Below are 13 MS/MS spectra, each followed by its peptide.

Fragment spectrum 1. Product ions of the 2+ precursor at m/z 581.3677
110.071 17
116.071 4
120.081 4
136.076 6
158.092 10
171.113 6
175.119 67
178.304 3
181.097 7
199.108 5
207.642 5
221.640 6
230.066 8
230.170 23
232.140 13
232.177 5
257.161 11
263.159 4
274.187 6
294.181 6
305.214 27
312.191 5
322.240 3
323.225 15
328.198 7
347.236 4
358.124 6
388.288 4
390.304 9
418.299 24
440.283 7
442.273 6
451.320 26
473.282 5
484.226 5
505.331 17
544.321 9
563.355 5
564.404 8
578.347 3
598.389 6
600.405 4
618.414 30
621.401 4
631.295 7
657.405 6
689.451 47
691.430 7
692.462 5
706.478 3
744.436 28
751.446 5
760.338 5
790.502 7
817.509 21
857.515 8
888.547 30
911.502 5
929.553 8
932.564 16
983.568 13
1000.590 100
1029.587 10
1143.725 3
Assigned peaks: 175.12 -> y1, 689.45 -> b4, 888.55 -> b6, 618.41 -> b3, 744.44 -> y7, 305.21 -> cleaved tag, 418.30 -> b1, 817.51 -> b5, 505.33 -> b2, 257.16 -> y2-NH3, 158.09 -> y1-NH3, 544.32 -> y5, 390.30 -> a1, 328.20 -> y3-NH3, 657.41 -> y6, 274.19 -> y2, 171.11 -> int(AV), 473.28 -> y4, 600.41 -> b3-H2O
Assignment: [TMTpro]-LSIAQAVR (99%)
Chemical formula: C45[13C]7H93N13[15N]2O14
Error: +0.6 ppm
Intensity explained: 46%
Bonds covered: 7 of 7
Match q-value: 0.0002

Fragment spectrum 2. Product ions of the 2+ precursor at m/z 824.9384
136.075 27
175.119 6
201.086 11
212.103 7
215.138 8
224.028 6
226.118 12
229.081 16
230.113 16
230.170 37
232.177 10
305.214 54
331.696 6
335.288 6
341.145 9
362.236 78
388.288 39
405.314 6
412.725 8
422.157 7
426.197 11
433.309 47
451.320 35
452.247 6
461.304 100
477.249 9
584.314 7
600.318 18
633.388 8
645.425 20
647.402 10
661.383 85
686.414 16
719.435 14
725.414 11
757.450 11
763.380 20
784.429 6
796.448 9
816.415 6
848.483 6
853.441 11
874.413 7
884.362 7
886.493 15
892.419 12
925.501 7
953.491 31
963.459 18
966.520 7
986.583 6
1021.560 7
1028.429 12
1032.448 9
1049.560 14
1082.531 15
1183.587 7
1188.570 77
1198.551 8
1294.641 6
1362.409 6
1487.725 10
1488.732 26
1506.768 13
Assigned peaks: 461.30 -> b2, 362.24 -> b1, 1188.57 -> y7, 305.21 -> cleaved tag, 433.31 -> a2, 451.32 -> y1, 136.08 -> Imm-Y, 763.38 -> y3, 963.46 -> y5, 600.32 -> y2, 686.41 -> b4, 886.49 -> b6, 1049.56 -> b7, 226.12 -> int(PQ), 892.42 -> y4, 201.09 -> int(AE), 757.45 -> b5, 426.20 -> int(PQAE), 1198.55 -> b8, 1021.56 -> a7, 874.41 -> y4-H2O, 816.42 -> p-NH3^2
Assignment: [+304.2071]-GVPQAEYC[+45.9877]K[+304.2071] (90%)

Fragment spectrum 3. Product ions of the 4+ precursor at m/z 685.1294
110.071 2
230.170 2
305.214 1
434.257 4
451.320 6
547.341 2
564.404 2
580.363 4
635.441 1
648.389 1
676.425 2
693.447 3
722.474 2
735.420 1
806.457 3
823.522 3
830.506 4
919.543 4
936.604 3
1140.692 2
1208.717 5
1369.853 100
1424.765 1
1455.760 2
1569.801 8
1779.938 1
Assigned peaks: 1569.80 -> b10, 451.32 -> y1, 830.51 -> y4, 580.36 -> y2, 693.45 -> y3, 110.07 -> Imm-H, 1455.76 -> b9, 676.43 -> y3-NH3, 305.21 -> cleaved tag, 1779.94 -> b12
Assignment: [TMTpro]-K[TMTpro]DEESGGGSNPLQHLEK[TMTpro] (90%)
Chemical formula: C99[13C]21H196N26[15N]6O39
Error: +0.8 ppm
Intensity explained: 19%
Bonds covered: 7 of 16
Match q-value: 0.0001

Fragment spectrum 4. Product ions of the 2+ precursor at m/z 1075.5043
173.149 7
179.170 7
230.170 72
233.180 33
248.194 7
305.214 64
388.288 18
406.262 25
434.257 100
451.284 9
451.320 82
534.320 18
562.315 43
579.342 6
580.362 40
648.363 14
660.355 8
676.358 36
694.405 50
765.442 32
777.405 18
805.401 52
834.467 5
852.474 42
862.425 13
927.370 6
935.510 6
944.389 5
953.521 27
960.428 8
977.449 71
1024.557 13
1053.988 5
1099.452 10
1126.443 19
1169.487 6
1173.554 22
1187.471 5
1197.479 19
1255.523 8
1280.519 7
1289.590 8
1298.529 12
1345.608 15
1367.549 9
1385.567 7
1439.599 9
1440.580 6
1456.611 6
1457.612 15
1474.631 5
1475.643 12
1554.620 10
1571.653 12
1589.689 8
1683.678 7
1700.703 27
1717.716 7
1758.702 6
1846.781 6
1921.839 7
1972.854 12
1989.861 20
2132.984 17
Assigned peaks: 434.26 -> b1, 451.32 -> y1, 977.45 -> b6, 305.21 -> cleaved tag, 805.40 -> b4, 694.41 -> y3, 562.32 -> b2, 852.47 -> y5, 580.36 -> y2, 676.36 -> b3, 765.44 -> y4, 953.52 -> y6, 406.26 -> a1, 1173.55 -> y8, 1126.44 -> b7, 1197.48 -> b8, 777.41 -> a4, 534.32 -> a2, 1345.61 -> y10, 1457.61 -> y11-NH3, 648.36 -> a3, 1024.56 -> y7, 862.43 -> b5, 1298.53 -> b9, 1571.65 -> y12-NH3, 1367.55 -> b10-H2O, 960.43 -> b6-NH3, 1280.52 -> b9-H2O, 1385.57 -> b10, 1169.49 -> a8, 1456.61 -> b11, 935.51 -> y6-H2O, 834.47 -> y5-H2O
Assignment: [+304.2071]-EQNEGDC[+45.9877]ATSANEK[+304.2071] (90%)

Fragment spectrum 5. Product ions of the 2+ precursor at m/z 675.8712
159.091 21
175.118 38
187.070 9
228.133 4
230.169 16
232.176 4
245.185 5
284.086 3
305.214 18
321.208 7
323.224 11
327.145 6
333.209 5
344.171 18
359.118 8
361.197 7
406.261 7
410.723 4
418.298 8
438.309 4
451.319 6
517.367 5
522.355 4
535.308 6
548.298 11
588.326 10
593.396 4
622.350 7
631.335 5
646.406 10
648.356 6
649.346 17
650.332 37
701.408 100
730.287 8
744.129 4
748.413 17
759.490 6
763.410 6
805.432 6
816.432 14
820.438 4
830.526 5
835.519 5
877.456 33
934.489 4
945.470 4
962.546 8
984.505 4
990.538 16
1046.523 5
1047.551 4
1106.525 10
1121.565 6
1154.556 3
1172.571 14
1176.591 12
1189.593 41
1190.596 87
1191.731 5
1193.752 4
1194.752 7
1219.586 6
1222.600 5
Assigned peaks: 701.41 -> y6, 175.12 -> y1, 650.33 -> b3, 877.46 -> b6, 159.09 -> Imm-W, 305.21 -> cleaved tag, 344.17 -> y2-NH3, 990.54 -> b7, 816.43 -> y7, 588.33 -> y5, 962.55 -> a7, 406.26 -> b1, 361.20 -> y2, 763.41 -> b4, 535.31 -> b2, 820.44 -> b5, 228.13 -> int(IGG), 945.47 -> y8
Assignment: [TMTpro]-TEDIGGLWR (99%)
Chemical formula: C54[13C]7H96N14[15N]2O18
Error: +1.1 ppm
Intensity explained: 45%
Bonds covered: 8 of 8
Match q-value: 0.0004

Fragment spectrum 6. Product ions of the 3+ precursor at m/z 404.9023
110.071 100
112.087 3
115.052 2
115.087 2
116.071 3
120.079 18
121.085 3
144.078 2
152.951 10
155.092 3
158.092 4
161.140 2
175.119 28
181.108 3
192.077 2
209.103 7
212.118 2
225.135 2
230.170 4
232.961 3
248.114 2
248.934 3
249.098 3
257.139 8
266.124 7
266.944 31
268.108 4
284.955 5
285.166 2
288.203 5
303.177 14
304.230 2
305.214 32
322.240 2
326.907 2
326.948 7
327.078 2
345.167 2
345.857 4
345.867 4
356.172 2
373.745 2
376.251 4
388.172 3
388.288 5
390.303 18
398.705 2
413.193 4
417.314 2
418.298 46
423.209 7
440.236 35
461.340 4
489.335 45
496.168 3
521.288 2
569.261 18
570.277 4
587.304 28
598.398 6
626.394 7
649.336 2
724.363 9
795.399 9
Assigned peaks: 110.07 -> Imm-H, 418.30 -> b1, 489.34 -> b2, 440.24 -> y3, 305.21 -> cleaved tag, 175.12 -> y1, 587.30 -> y4, 390.30 -> a1, 120.08 -> Imm-F, 303.18 -> y2, 795.40 -> y6, 724.36 -> y5, 423.21 -> y3-NH3, 266.12 -> int(HQ), 626.39 -> b3, 209.10 -> int(AH), 598.40 -> a3, 158.09 -> y1-NH3, 413.19 -> int(FHQ), 570.28 -> y4-NH3, 461.34 -> a2, 181.11 -> int(AH-CO), 112.09 -> Imm-R-NH3, 356.17 -> int(AHF), 285.17 -> y2-H2O
Assignment: [TMTpro]-IAHFHQR (99%)
Chemical formula: C49[13C]7H86N16[15N]2O12
Error: +0.2 ppm
Intensity explained: 72%
Bonds covered: 6 of 6
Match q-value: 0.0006

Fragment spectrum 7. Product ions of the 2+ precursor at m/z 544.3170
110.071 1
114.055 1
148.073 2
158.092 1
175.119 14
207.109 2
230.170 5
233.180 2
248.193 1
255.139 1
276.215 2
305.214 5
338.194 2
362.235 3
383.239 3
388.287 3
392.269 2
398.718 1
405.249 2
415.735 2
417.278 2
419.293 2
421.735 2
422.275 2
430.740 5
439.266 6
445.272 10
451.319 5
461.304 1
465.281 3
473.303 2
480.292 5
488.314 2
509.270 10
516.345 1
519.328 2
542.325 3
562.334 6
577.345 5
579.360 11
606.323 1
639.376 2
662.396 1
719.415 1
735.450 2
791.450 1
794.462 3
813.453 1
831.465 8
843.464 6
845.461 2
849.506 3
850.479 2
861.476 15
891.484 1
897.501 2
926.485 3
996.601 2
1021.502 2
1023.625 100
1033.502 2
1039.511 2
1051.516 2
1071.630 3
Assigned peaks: 175.12 -> y1, 579.36 -> y5, 509.27 -> b2, 445.27 -> b2-CH4SO, 562.33 -> y5-NH3, 305.21 -> cleaved tag, 362.24 -> b1, 542.33 -> b3-CH4SO, 465.28 -> y4-NH3, 639.38 -> b4-CH4SO, 158.09 -> y1-NH3, 606.32 -> b3, 662.40 -> y6-CH4SO
Assignment: [TMTpro]-GM[Oxidation]PPPLR (90%)
Chemical formula: C42[13C]7H83N11[15N]2O12S
Error: +1.3 ppm
Intensity explained: 23%
Bonds covered: 4 of 6
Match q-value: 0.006

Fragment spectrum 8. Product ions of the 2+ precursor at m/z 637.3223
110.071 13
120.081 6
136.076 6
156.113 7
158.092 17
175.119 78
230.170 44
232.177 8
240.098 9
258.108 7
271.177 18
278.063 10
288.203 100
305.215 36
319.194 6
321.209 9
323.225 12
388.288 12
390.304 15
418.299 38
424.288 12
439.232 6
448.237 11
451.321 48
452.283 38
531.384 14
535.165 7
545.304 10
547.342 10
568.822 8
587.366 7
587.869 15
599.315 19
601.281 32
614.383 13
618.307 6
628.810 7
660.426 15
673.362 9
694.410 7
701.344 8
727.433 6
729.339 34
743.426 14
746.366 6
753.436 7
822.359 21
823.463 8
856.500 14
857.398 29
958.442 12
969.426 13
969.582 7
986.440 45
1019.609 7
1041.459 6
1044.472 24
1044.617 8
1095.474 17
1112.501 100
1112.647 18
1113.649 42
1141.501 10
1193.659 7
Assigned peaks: 288.20 -> y2, 175.12 -> y1, 986.44 -> b5, 452.28 -> b1, 305.22 -> cleaved tag, 729.34 -> b3, 601.28 -> b2, 857.40 -> b4, 822.36 -> y6, 271.18 -> y2-NH3, 158.09 -> y1-NH3, 424.29 -> a1, 958.44 -> a5, 545.30 -> y4, 673.36 -> y5, 701.34 -> a3, 535.17 -> int(C[+45.9877]QQE), 628.81 -> p-NH3^2, 120.08 -> Imm-F
Assignment: [+304.2071]-FC[+45.9877]QQELR (90%)

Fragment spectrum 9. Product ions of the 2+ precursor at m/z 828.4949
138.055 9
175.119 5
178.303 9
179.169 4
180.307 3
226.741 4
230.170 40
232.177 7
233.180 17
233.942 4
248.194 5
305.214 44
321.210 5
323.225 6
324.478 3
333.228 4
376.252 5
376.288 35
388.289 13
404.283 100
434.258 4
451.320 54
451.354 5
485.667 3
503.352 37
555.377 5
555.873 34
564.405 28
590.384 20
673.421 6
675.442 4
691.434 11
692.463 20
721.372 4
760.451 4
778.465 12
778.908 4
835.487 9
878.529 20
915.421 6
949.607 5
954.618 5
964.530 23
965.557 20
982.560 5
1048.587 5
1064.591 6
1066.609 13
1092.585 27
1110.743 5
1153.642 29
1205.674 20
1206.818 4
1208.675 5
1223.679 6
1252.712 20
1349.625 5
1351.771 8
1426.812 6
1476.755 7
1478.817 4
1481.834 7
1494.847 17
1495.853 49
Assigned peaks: 404.28 -> b1, 451.32 -> y1, 305.21 -> cleaved tag, 503.35 -> b2, 376.29 -> a1, 1153.64 -> y8, 564.41 -> y2, 1092.59 -> b8, 964.53 -> b7, 590.38 -> b3, 692.46 -> y3, 1252.71 -> y9, 965.56 -> y6, 878.53 -> y5, 1205.67 -> b9, 1066.61 -> y7, 778.47 -> b5, 691.43 -> b4, 835.49 -> b6, 673.42 -> b4-H2O, 1064.59 -> a8, 760.45 -> b5-H2O, 675.44 -> y3-NH3
Assignment: [TMTpro]-VVSTSGEQLK[TMTpro] (99%)
Chemical formula: C60[13C]14H128N14[15N]4O23
Error: +0.1 ppm
Intensity explained: 62%
Bonds covered: 9 of 9
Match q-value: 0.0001

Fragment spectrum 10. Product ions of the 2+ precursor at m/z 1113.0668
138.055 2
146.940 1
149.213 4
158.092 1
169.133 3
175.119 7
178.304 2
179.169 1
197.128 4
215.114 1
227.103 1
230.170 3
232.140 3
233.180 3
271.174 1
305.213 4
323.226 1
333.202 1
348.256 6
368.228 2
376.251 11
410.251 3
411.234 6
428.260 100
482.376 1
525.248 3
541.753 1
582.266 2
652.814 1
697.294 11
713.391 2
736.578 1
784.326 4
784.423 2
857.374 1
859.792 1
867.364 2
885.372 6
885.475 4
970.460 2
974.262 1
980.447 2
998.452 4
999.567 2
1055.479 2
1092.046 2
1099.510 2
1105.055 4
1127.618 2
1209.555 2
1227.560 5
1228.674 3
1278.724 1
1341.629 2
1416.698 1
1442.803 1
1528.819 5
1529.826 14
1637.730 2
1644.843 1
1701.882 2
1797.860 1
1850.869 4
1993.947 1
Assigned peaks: 428.26 -> y4, 376.25 -> b1, 697.29 -> b4, 175.12 -> y1, 411.23 -> y4-NH3, 348.26 -> a1, 885.37 -> b6, 1227.56 -> b9, 1528.82 -> y15, 998.45 -> b7, 305.21 -> cleaved tag, 784.33 -> b5, 197.13 -> int(PV), 885.48 -> y9, 525.25 -> b2, 169.13 -> int(PV-CO), 410.25 -> y4-H2O, 232.14 -> y2, 867.36 -> b6-H2O, 784.42 -> y8, 713.39 -> y7, 980.45 -> b7-H2O, 1099.51 -> b8, 1209.56 -> b9-H2O, 582.27 -> b3, 970.46 -> a7, 215.11 -> y2-NH3, 857.37 -> a6, 1797.86 -> b15, 158.09 -> y1-NH3
Assignment: [+304.2071]-AC[+45.9877]GDSTLTQITAGLDPVGR (90%)

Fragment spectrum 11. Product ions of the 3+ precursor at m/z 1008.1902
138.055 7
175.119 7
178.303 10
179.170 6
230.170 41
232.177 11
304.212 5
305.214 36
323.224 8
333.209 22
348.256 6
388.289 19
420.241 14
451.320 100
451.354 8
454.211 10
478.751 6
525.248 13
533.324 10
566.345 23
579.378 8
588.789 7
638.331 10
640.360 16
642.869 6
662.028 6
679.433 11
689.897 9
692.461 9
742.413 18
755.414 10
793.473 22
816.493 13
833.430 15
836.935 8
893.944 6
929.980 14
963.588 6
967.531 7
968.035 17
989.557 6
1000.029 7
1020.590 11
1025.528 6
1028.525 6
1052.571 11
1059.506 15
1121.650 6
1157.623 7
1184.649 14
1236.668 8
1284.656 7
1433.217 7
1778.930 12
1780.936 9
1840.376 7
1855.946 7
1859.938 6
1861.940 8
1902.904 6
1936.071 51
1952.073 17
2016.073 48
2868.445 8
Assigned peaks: 451.32 -> y1, 305.21 -> cleaved tag, 566.35 -> y2, 793.47 -> y4, 525.25 -> b2, 1020.59 -> y7, 679.43 -> y3, 638.33 -> b3, 454.21 -> b1, 1236.67 -> y9, 893.94 -> b10^2, 1121.65 -> y8, 642.87 -> b6^2, 963.59 -> y6
Assignment: [+304.2071]-C[+45.9877]AIK[+304.2071]DVEEEDDTGGINLDK[+304.2071] (90%)

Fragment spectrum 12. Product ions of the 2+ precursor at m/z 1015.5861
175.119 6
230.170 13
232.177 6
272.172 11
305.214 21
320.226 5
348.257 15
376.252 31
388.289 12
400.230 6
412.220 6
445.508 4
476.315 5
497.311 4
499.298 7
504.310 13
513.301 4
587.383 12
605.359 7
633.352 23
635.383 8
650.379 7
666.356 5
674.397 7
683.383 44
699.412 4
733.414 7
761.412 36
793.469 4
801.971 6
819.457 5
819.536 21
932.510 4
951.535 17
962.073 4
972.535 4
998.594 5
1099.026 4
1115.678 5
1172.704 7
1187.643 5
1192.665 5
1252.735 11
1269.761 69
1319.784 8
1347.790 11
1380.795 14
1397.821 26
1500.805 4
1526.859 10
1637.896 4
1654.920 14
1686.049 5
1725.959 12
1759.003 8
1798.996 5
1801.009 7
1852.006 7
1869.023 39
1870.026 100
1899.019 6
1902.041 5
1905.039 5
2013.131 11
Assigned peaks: 1269.76 -> y9, 683.38 -> y6, 761.41 -> b4, 376.25 -> b1, 1397.82 -> y10, 633.35 -> b3, 305.21 -> cleaved tag, 348.26 -> a1, 1654.92 -> y12, 1380.80 -> y10-NH3, 504.31 -> b2, 587.38 -> int(PGK[TMTpro]), 272.17 -> y2, 1347.79 -> b7, 1252.74 -> y9-NH3, 1526.86 -> y11, 1319.78 -> a7, 1759.00 -> b11, 635.38 -> y9^2, 499.30 -> y4, 605.36 -> a3, 733.41 -> a4, 674.40 -> b7^2, 1172.70 -> y8, 400.23 -> y3, 412.22 -> int(PSVQ), 175.12 -> y1, 476.32 -> a2, 666.36 -> y6-NH3, 1115.68 -> y7, 819.46 -> y12-NH3^2, 1637.90 -> y12-NH3, 699.41 -> y10^2
Assignment: [TMTpro]-AQEQPGK[TMTpro]PSVQPR (99%)
Chemical formula: C76[13C]14H150N22[15N]4O26
Error: +0.5 ppm
Intensity explained: 58%
Bonds covered: 11 of 12
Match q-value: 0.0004

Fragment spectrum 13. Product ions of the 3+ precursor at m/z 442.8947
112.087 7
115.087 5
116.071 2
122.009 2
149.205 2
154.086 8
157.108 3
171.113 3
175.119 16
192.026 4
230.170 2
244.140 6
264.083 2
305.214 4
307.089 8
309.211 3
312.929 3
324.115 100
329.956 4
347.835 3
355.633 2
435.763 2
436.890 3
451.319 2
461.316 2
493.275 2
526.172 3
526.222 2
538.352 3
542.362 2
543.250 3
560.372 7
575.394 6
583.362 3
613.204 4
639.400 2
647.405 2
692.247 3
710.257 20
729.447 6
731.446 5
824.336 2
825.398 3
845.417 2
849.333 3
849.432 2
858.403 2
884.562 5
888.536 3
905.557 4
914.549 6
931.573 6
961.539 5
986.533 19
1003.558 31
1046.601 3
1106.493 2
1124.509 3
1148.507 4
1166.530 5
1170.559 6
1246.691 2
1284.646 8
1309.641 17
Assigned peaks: 324.12 -> y2, 1003.56 -> b6, 710.26 -> y6, 986.53 -> b6-NH3, 175.12 -> y1, 307.09 -> y2-NH3, 112.09 -> Imm-R-NH3, 613.20 -> y5, 305.21 -> cleaved tag, 692.25 -> y6-H2O, 888.54 -> b5, 526.17 -> y4, 309.21 -> b2^2, 849.33 -> y7-NH3, 436.89 -> p-H2O^3, 157.11 -> y1-H2O, 493.28 -> b6-H2O^2, 355.63 -> y6^2, 461.32 -> b1, 435.76 -> b5-H2O^2
Assignment: [+304.2071]-RRPSSDC[+45.9877]R (90%)

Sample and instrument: This one is from Mus musculus. The digesting enzyme was trypsin. For these measurements the instrument was Orbitrap Fusion Lumos.